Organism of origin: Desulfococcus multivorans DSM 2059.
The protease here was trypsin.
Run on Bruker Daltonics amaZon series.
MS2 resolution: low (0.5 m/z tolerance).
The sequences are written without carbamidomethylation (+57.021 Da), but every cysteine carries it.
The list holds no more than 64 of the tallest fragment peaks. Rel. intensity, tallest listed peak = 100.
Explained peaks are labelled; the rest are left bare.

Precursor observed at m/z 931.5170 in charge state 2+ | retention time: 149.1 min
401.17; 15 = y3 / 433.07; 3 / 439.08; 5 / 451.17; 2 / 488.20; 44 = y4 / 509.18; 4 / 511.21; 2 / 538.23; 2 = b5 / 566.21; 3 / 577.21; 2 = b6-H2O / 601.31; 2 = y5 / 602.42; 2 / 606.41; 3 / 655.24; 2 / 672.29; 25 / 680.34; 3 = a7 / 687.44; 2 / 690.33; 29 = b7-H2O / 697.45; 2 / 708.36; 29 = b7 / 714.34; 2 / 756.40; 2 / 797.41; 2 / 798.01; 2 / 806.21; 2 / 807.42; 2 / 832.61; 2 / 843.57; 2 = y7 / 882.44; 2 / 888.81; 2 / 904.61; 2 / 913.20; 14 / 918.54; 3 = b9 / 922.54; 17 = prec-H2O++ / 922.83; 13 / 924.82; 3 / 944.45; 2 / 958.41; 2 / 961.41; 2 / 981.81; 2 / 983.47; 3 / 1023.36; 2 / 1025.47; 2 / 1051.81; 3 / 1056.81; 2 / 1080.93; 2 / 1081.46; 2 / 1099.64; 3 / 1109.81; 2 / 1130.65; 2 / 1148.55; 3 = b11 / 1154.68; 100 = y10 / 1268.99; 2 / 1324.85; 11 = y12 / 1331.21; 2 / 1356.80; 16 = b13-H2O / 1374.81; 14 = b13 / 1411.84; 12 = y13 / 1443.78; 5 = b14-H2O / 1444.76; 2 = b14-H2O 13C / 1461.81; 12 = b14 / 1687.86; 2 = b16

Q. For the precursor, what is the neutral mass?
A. Multiplying (m/z − 1.00728) by 2 gives a neutral mass of 1861.019 Da.

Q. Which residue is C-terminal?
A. Arginine, symbol R.

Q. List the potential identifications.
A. YSTVSGIPITELISPER (very high, 99%)

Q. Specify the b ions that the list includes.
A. b5, b7, b9, b11, b13, b14 and b16.

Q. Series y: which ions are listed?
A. y3, y4, y5, y7, y10, y12 and y13.